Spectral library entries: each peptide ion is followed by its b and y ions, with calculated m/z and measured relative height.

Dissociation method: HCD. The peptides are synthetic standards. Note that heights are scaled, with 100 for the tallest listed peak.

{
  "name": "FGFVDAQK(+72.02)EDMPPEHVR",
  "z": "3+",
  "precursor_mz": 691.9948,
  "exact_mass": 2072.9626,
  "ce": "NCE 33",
  "mzs": [175.119, 205.097, 274.187, 319.174, 352.166, 367.701, 411.246, 433.221, 451.234, 540.289, 566.261, 637.298, 637.342, 655.314, 719.343, 734.394, 754.862, 765.357, 812.375, 861.909, 865.435, 963.954, 965.473, 980.462, 1109.504, 1209.542, 1309.620, 1437.679],
  "intensities": [14, 22, 6, 6, 16, 25, 14, 1, 2, 3, 3, 2, 40, 3, 1, 100, 3, 3, 7, 2, 30, 2, 3, 24, 24, 5, 13, 2],
  "ann": ["y1", "b2", "y2", "y5^2", "b3", "y6^2", "y3", "y7^2", "b4", "y4", "b5", "b6", "y5", "y10^2", "y11^2", "y6", "y12^2", "b7", "y13^2", "y14^2", "y7", "y16^2", "b8", "y8", "y9", "b10", "y10", "y11"]
}

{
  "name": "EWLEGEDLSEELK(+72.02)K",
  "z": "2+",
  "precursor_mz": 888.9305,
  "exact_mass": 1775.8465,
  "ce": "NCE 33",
  "mzs": [147.113, 316.129, 347.229, 429.213, 460.313, 589.356, 615.277, 718.398, 805.430, 918.514, 1033.541, 1162.584, 1219.605, 1348.648, 1461.732],
  "intensities": [19, 90, 56, 15, 33, 28, 3, 18, 56, 33, 44, 19, 100, 83, 40],
  "ann": ["y1", "b2", "y2", "b3", "y3", "y4", "b5", "y5", "y6", "y7", "y8", "y9", "y10", "y11", "y12"]
}

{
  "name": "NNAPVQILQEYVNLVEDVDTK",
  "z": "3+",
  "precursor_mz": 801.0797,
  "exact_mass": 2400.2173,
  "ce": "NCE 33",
  "mzs": [147.113, 229.093, 248.160, 300.130, 363.187, 462.256, 496.251, 577.283, 624.310, 706.325, 737.394, 805.394, 850.478, 918.478, 1032.521, 1107.579, 1131.589, 1270.643, 1294.652, 1423.695, 1551.754],
  "intensities": [31, 100, 52, 65, 27, 25, 12, 36, 29, 59, 45, 96, 18, 36, 78, 27, 31, 7, 21, 19, 8],
  "ann": ["y1", "b2", "y2", "b3", "y3", "y4", "b5", "y5", "b6", "y6", "b7", "y7", "b8", "y8", "y9", "b10", "y10", "b11", "y11", "y12", "y13"]
}

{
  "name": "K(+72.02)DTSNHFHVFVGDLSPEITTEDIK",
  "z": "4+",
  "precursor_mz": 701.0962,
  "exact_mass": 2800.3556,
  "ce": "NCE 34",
  "mzs": [147.113, 260.197, 316.150, 375.224, 417.198, 504.266, 519.576, 520.233, 523.274, 569.767, 586.281, 605.314, 618.273, 643.302, 692.836, 706.362, 721.347, 755.332, 778.860, 819.446, 835.402, 878.918, 902.400, 948.488, 950.489, 991.966, 1039.459, 1045.541, 1132.573, 1138.528, 1285.596, 1384.664, 1556.713],
  "intensities": [21, 35, 15, 6, 5, 9, 5, 40, 42, 36, 3, 23, 2, 41, 30, 50, 10, 7, 100, 51, 12, 14, 9, 23, 3, 5, 16, 43, 4, 22, 12, 5, 4],
  "ann": ["y1", "y2", "b2", "y3", "b3", "y4", "b13^3", "b8^2", "y9^2", "b9^2", "b15^3", "y5", "b5", "b10^2", "b11^2", "y6", "b12^2", "b6", "b13^2", "y7", "b14^2", "b15^2", "b7", "y8", "y17^2", "b17^2", "b8", "y9", "y10", "b9", "b10", "b11", "b13"]
}

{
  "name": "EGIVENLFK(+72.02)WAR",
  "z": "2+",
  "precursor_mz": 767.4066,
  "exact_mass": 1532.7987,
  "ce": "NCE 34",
  "mzs": [175.119, 187.071, 246.156, 300.155, 399.224, 528.266, 755.393],
  "intensities": [27, 9, 100, 15, 5, 3, 3],
  "ann": ["y1", "b2", "y2", "b3", "b4", "b5", "b7"]
}

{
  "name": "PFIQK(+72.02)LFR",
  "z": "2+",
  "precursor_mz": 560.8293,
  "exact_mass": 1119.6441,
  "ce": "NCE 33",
  "mzs": [175.119, 245.128, 322.187, 358.213, 435.271, 486.271, 635.388, 763.446, 876.530, 1023.599],
  "intensities": [32, 65, 11, 11, 12, 2, 25, 67, 100, 72],
  "ann": ["y1", "b2", "y2", "b3", "y3", "b4", "y4", "y5", "y6", "y7"]
}

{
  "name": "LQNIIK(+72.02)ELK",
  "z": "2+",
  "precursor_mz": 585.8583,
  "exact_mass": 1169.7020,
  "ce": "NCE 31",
  "mzs": [147.113, 242.150, 260.197, 295.181, 356.193, 389.239, 529.316, 582.361, 589.356, 702.440, 815.524, 929.567, 1057.625],
  "intensities": [26, 67, 18, 1, 40, 16, 9, 3, 35, 52, 29, 100, 5],
  "ann": ["y1", "b2", "y2", "y4^2", "b3", "y3", "y8^2", "b5", "y4", "y5", "y6", "y7", "y8"]
}

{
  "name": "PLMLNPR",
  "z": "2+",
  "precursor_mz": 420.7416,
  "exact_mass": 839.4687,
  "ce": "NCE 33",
  "mzs": [175.119, 211.144, 272.172, 342.185, 386.215, 499.299, 630.339, 743.423],
  "intensities": [21, 35, 15, 3, 9, 27, 100, 70],
  "ann": ["y1", "b2", "y2", "b3", "y3", "y4", "y5", "y6"]
}